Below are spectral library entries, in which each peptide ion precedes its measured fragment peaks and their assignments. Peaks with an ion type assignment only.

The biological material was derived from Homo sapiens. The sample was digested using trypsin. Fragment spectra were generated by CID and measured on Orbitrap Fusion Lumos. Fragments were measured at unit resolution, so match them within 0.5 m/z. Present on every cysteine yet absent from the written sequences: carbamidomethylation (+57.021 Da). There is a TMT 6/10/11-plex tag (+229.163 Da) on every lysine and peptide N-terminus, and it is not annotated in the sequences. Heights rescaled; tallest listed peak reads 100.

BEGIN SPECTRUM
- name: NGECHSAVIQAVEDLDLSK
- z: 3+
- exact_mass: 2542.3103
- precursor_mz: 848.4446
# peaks
376.33,23 <y1>
414.27,3 <b5^2>
457.69,6 <b6^2>
463.34,45 <y2>
484.30,11 <b7-H2O^2>
493.30,12 <b7^2>
542.89,37 <b8^2>
576.43,34 <y3>
599.40,23 <b9^2>
654.48,4 <b10-H2O^2>
663.41,49 <b10^2>
674.13,4 <y10^2>
690.38,7 <b4>
691.50,45 <y4>
699.00,88 <b11^2>
734.45,9 <y18^3>
748.47,43 <b12^2>
804.56,19 <y5>
810.48,5 <b5-NH3>
812.96,54 <b13^2>
827.57,5 <b5>
828.48,3 <b5 isotope>
861.54,3 <b14-H2O^2>
870.55,62 <b14^2>
901.67,3 <y6-H2O>
919.65,29 <y6>
920.56,3 <y6 isotope>
927.10,54 <b15^2>
984.58,87 <b16^2>
985.53,6 <b7>
1007.69,3 <y16^2>
1030.65,7 <y7-H2O>
1041.19,100 <b17^2>
1048.68,42 <y7>
1049.57,5 <y7 isotope>
1075.66,32 <b18-H2O^2>
1084.61,83 <b8 or b18^2>
1147.74,25 <y8>
1148.75,3 <y8 isotope>
1197.64,9 <b9>
1218.70,22 <y9>
1219.67,4 <y9 isotope>
1346.79,12 <y10>
1459.92,10 <y11>
END SPECTRUM
Reliability: 99%

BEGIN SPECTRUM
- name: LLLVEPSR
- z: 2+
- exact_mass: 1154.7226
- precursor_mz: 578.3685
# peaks
175.14,4 <y1>
315.33,7 <a1>
341.22,4 <y3-H2O>
342.20,11 <y3-NH3>
343.31,18 <b1>
359.24,57 <y3>
428.42,1 <a2>
438.36,1 <b2-H2O>
456.37,18 <b2>
457.49,2 <b2 isotope>
587.45,27 <y5>
668.53,23 <b4>
700.46,16 <y6>
769.55,6 <a5>
797.62,100 <b5>
813.54,29 <y7>
981.64,7 <b7>
END SPECTRUM
Reliability: 99%

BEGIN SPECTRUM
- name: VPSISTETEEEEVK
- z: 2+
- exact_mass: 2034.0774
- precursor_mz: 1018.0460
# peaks
301.35,4 <a1>
329.31,17 <b1>
376.30,8 <y1>
475.38,8 <y2>
513.43,2 <b3>
598.44,3 <a4>
604.42,7 <y3>
626.53,5 <b4>
713.58,2 <b5>
733.44,7 <y4>
814.53,2 <b6>
845.54,2 <y5-NH3>
853.97,12 <y13^2>
862.55,11 <y5>
943.60,8 <b7>
991.52,6 <y6>
1009.14,7 <parent-H2O^2>
1044.61,2 <b8>
1074.57,2 <y7-H2O>
1092.63,11 <y7>
1173.64,6 <b9>
1203.74,2 <y8-H2O>
1221.64,5 <y8>
1302.69,7 <b10>
1322.71,9 <y9>
1391.77,2 <y10-H2O>
1409.74,19 <y10>
1431.79,8 <b11>
1522.71,2 <y11>
1560.81,12 <b12>
1561.83,2 <b12 isotope>
1609.83,2 <y12>
1659.85,13 <b13>
1688.89,5 <y13-H2O>
1706.89,100 <y13>
1707.79,10 <y13 isotope>
END SPECTRUM
Reliability: 99%

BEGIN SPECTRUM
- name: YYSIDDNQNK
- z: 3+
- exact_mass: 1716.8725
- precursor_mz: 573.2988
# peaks
376.29,50 <y1>
377.25,12 <y1 isotope>
424.43,6 <y5^2>
490.35,59 <y2>
541.93,100 <b7-H2O^2>
556.30,63 <b2>
615.28,77 <a3 or b8^2>
618.43,5 <y3>
643.39,6 <b3>
672.24,32 <b9^2>
756.37,18 <b4>
871.49,9 <b5>
END SPECTRUM
Reliability: 99%